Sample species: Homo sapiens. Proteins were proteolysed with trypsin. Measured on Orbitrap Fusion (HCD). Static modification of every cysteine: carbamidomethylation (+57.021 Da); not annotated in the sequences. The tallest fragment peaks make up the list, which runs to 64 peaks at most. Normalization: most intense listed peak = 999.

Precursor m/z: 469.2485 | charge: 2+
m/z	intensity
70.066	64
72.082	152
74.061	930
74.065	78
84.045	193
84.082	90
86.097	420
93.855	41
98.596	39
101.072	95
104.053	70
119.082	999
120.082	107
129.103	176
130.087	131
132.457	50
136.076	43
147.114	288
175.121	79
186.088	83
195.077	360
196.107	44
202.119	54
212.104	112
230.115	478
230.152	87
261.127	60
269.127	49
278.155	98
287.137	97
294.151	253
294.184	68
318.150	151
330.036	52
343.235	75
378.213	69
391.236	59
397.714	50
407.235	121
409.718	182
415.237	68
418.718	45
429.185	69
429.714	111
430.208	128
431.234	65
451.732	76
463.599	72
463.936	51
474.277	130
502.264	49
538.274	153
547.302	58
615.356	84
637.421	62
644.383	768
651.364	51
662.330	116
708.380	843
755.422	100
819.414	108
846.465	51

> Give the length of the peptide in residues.
The peptide has 8 residues.

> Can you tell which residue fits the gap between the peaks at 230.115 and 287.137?
They sit 57.022 apart, and that matches glycine (G) (residue mass 57.021).

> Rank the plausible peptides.
TQGLMIM[Oxidation]K
Probability correct: 90%
Competing matches: TQGLM[Oxidation]IMK (10%)
These differ only in where the modification sits.

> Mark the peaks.
a1 74.061, y6 708.380, y6-CH4SO 644.383, b2 230.115, imm(L/I) 86.097, y1 147.114, y2 294.151, imm(Q-NH3) 84.045, y1-H2O 129.103, y4 538.274, y1-NH3 130.087, y4-CH4SO 474.277, y3 407.235, b2-H2O 212.104, y7-NH3 819.414, b3 287.137, imm(Q) 101.072, imm(K-NH3) 84.082, y2-CH4SO 230.152, internal QG 186.088, y3-CH4SO 343.235, imm(M) 104.053, internal GLMI 415.237, y4-NH3 2+ 261.127, a2 202.119, y5 651.364, b3-H2O 269.127

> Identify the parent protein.
Receptor-interacting serine/threonine-protein kinase 1 (RIPK1, Q13546), residues 38 to 45.